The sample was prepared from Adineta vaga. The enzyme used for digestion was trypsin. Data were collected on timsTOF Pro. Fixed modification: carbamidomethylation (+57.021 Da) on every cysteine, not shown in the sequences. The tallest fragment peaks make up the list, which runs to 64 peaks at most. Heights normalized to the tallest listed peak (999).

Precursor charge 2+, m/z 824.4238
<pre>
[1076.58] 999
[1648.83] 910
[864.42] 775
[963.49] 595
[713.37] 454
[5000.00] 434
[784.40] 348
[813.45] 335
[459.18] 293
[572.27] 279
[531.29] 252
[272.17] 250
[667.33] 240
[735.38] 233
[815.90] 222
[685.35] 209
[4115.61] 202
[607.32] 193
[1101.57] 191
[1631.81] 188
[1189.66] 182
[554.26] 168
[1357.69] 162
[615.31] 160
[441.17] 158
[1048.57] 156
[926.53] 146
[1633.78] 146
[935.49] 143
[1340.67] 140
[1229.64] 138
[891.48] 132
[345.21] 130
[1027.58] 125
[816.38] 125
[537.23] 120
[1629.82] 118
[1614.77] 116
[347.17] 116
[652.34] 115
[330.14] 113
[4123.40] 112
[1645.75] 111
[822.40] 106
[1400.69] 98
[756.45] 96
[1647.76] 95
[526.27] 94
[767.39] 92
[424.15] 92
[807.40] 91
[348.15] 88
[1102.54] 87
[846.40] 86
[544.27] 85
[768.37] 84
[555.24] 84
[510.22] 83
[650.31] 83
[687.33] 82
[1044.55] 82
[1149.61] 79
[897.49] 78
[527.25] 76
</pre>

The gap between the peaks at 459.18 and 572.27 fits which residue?
Peak-to-peak difference 113.09; matches leucine or isoleucine (L/I), residue mass 113.08.

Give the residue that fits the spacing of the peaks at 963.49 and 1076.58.
Observed difference: 113.09. Matching residue: leucine or isoleucine (L/I). Residue mass: 113.08.

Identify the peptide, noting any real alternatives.
#1 ESNQILVEQFIDGR: 99%

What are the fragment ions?
mz,ion
330.14,y(3)-NH3
441.17,b(4)-H2O
459.18,b(4)
544.27,a(5)
554.26,b(5)-H2O
555.24,b(5)-NH3
572.27,b(5)
607.32,y(5)
685.35,b(6)
735.38,y(6)
767.39,b(7)-NH3
815.90,precursor-NH3 2+
864.42,y(7)
963.49,y(8)
1076.58,y(9)
1189.66,y(10)

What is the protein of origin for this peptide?
D-alanyl-D-alanine ligase-like protein (B3G438), residues 205 to 218; it is shared, with other genes numbering 1.

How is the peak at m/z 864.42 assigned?
mz=864.42; ion=y(7); description=the last 7 residues (EQFIDGR), charge 1+

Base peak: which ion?
For m/z 1076.58, the assignment is y(9): the last 9 residues (LVEQFIDGR), charge 1+.